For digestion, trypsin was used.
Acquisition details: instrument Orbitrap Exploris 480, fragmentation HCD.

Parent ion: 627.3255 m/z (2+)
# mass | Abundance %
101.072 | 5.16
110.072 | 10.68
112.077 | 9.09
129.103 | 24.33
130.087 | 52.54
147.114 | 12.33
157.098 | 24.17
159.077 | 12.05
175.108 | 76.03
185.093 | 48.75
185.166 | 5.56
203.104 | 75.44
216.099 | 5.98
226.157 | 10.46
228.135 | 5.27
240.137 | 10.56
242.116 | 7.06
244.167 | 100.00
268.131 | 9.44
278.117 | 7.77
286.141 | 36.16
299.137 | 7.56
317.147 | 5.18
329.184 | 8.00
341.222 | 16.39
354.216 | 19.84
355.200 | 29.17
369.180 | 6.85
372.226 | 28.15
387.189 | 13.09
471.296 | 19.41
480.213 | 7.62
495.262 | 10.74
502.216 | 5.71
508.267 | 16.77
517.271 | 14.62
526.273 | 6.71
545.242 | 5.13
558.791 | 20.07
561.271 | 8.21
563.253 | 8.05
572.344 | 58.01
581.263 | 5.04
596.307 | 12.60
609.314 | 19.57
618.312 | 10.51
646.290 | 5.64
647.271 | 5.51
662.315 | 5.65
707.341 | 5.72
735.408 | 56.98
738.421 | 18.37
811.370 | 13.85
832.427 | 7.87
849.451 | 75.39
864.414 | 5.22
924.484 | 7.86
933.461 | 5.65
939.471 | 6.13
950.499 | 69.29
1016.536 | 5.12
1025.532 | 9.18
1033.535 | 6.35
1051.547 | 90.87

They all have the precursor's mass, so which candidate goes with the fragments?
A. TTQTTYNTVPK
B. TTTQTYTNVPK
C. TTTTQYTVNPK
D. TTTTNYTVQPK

Selected: D, TTTTNYTVQPK. b and y ion matches: 5 for A, 6 for B, 7 for C and 11 for D.

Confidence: 99%
Assigned peaks: 101.072: immonium Q, 129.103: y(1)-18, 130.087: y(1)-17, 147.114: y(1), 175.108: a(2), 185.093: b(2)-18, 203.104: b(2), 216.099: internal TN, 226.157: y(2)-18, 244.167: y(2), 278.117: internal NY, 286.141: b(3)-18, 299.137: internal TTN-18, 317.147: internal TTN, 354.216: y(3)-18, 355.200: y(3)-17, 372.226: y(3), 387.189: b(4)-18, 471.296: y(4), 480.213: internal TTNY, 502.216: b(5)-17, 517.271: y(9)-18(2+), 526.273: y(9)(2+), 572.344: y(5), 735.408: y(6), 832.427: y(7)-17, 849.451: y(7), 864.414: b(8)-18, 950.499: y(8), 1033.535: y(9)-18, 1051.547: y(9)
Probable co-eluting peptide: AGVTGEPASAAPPK, charge 2, m/z 626.83; its peaks: 228.135: b(3), 329.184: b(4), 341.222: y(3), 738.421: y(8), 924.484: y(10), 1025.532: y(11)